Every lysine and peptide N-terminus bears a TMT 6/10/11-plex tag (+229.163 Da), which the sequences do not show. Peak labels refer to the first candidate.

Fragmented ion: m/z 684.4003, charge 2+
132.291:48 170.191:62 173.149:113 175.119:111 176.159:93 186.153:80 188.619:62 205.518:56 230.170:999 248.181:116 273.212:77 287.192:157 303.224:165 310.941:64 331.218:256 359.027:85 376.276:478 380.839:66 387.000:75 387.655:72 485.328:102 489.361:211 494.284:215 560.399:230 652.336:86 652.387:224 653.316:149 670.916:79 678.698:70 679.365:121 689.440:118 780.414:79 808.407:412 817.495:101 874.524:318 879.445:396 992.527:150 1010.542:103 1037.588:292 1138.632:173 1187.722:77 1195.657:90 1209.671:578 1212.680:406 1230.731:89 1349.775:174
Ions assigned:
376.276: y1
489.361: y2
560.399: y3
689.440: y4
817.495: y5
874.524: y6
1037.588: y7
331.218: b1
494.284: b2
679.365: b4
808.407: b5
879.445: b6
992.527: b7
303.224: a1
780.414: a5
230.170: whole tag
Proposed peptide: TYGQEALK, 99%
PTMs: only the fixed ones | Formula: C56[13C]8H104N12[15N]2O18 | Calculated monoisotopic mass: 1366.7862 Da

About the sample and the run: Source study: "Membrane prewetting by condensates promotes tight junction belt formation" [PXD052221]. The sample analysed here came from Canis lupus familiaris. Sample conditions: strain: MDCK-II. Peptides were generated by digestion with trypsin. What were the spectra measured on? Orbitrap Fusion Lumos.